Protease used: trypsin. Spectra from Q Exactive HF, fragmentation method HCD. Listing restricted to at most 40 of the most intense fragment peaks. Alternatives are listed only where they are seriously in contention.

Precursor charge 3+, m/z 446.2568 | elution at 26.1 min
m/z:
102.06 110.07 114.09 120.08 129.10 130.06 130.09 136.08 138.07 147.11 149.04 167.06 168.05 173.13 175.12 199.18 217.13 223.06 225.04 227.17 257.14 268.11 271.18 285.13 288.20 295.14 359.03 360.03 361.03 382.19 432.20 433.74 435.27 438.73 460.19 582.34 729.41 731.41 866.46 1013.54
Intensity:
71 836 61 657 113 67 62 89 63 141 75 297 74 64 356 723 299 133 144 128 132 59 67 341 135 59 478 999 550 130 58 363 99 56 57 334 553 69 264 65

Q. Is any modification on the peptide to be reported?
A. Negative.

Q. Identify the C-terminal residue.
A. Arginine (R)

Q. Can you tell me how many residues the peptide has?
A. Number of residues: 10.

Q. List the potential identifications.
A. LLPFHFFFIR
Match confidence: high

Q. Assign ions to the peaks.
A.
175.12 y1
288.20 y2
435.27 y3
582.34 y4
729.41 y5
866.46 y6
433.74 y6^2
1013.54 y7
227.17 b2
271.18 y2-NH3
199.18 a2
257.14 int. FH-CO
285.13 int. FH
295.14 int. FF
382.19 int. PFH
110.07 immonium H
120.08 immonium F